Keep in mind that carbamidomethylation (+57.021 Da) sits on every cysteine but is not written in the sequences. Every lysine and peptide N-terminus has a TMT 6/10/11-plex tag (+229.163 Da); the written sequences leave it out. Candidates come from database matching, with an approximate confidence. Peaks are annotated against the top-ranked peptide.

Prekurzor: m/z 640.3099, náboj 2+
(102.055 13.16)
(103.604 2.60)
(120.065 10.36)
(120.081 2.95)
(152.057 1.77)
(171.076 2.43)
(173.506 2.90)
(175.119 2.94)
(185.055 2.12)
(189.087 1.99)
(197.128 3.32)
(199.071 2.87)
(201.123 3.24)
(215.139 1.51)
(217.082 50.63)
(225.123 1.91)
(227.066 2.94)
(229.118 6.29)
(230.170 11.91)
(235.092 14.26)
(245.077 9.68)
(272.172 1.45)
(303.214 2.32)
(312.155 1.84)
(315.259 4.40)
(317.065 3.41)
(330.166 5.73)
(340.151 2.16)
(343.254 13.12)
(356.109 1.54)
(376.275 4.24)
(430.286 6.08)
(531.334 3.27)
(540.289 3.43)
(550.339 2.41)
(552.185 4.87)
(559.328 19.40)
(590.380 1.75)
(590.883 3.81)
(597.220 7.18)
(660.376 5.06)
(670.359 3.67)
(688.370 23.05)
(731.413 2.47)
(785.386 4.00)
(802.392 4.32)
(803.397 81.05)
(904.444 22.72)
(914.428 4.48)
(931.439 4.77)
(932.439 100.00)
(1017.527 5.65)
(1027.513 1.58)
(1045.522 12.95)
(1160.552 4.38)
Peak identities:
102.06 → y1-H2O
120.07 → y1
201.12 → int(LD-CO)
217.08 → y2-H2O
227.07 → int(ED-H2O)
229.12 → int(LD)
230.17 → tag ion
235.09 → y2
245.08 → int(ED)
315.26 → a1
330.17 → y3-H2O
343.25 → b1
430.29 → b2
531.33 → a3
559.33 → b3
660.38 → a4
670.36 → b4-H2O
688.37 → b4
785.39 → b5-H2O
803.40 → b5
904.44 → a6
914.43 → b6-H2O
932.44 → b6
1017.53 → a7
1027.51 → b7-H2O
1045.52 → b7
1160.55 → b8
Possible identities:
#1 ISEEDELDT | 0.99
Elemental formula: C50[13C]4H87N10[15N]O24; Theoretical neutral mass: 1278.6030 Da; Backbone bonds with an ion: 8 of 8; From protein: Astrocytic phosphoprotein PEA-15 (PEA15, Q15121); Residues: 89-97; Precursor neutral mass: 1278.605 Da; Specificity: one end was not made by the enzyme

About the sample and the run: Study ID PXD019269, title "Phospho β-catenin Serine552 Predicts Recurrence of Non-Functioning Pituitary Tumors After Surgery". The sample was obtained from Homo sapiens. Sample details: material: pituitary tumour tissue; clinical group: non-functioning pituitary tumour; extract: TiO2 phosphopeptide enrichment; tmt channels: non-invasive/non-recurrent (126), invasive (127, 129), recurrent (130); fraction: bRPLC fraction 2. Digest: trypsin. MS2 spectra: HCD, acquired on LTQ Orbitrap.